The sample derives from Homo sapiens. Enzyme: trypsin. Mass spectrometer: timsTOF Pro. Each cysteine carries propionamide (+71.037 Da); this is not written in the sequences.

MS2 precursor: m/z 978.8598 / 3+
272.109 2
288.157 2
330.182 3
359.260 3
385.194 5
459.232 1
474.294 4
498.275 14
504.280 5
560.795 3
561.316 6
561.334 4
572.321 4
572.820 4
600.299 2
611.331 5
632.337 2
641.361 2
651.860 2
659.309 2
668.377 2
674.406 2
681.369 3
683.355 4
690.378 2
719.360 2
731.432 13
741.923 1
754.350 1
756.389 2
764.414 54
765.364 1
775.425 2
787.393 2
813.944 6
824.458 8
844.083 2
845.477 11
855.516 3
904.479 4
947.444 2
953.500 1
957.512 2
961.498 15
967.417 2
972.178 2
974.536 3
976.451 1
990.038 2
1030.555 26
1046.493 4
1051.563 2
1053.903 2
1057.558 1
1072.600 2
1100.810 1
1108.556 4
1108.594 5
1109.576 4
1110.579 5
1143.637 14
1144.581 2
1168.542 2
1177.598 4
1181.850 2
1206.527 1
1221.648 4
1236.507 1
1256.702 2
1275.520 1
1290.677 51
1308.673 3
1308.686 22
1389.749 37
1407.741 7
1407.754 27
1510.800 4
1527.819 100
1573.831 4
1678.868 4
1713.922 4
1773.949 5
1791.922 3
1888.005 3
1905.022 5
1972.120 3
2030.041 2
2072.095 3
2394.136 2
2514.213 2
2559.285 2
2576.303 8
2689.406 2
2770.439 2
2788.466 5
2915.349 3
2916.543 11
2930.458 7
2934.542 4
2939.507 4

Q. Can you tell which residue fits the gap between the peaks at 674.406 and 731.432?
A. The spacing comes out at 57.026. That corresponds to glycine (G), residue mass 57.021.

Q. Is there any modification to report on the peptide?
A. The answer is no.

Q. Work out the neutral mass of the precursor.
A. That works out to 2933.558 Da: (m/z − 1.00728) × 3.

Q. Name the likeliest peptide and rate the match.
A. GLYGIKDDVFLSVPCILGQNGISDLVK 99%

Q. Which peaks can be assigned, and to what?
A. {"272.109": "int(PC)", "359.260": "y3", "474.294": "y4", "498.275": "int(PCIL)", "504.280": "b5", "561.316": "y5", "572.321": "y11++", "572.820": "y11++ 13C", "611.331": "b11++", "674.406": "y6", "683.355": "int(PCILGQ)", "731.432": "y7", "764.414": "y14++", "813.944": "y15++", "845.477": "y8", "961.498": "b9", "1030.555": "y10", "1108.556": "b10", "1143.637": "y11", "1221.648": "b11", "1256.702": "y12", "1290.677": "b12-H2O", "1308.686": "b12", "1389.749": "b13-H2O", "1407.754": "b13", "1510.800": "y14-NH3", "1527.819": "y14", "1678.868": "b15", "1713.922": "y16", "1773.949": "b16-H2O", "1791.922": "b16", "1888.005": "b17-NH3", "1905.022": "b17", "2072.095": "b19-H2O", "2559.285": "b24-NH3", "2576.303": "b24", "2689.406": "b25", "2770.439": "b26-H2O", "2788.466": "b26"}